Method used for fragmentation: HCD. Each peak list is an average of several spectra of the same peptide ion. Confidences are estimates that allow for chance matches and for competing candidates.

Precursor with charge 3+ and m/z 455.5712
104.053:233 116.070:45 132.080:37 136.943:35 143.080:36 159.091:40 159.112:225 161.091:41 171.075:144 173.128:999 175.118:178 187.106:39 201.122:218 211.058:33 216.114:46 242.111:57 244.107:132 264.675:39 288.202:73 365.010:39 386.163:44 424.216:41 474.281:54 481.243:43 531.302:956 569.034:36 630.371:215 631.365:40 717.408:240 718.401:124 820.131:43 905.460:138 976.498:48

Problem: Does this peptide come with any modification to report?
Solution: No modification to report.

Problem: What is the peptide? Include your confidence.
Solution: SLSTAGMSVGWIR
How sure: confident
Close rivals: -

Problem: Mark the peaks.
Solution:
173.128,a2
531.302,y4
717.408,y6
104.053,imm M
159.112,internal SV-CO
201.122,b2
630.371,y5
175.118,y1
905.460,y8
244.107,internal GW
718.401,y6 isotope
288.202,y2
474.281,y3
976.498,y9
216.114,internal GW-CO
159.091,imm W
631.365,y5 isotope
187.106,internal SV

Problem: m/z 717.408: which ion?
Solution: m/z 717.408 is labelled y6, which refers to the last 6 residues (SVGWIR), charge 1+.

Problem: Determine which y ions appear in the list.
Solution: y1, y2, y3, y4, y5, y6, y8 and y9.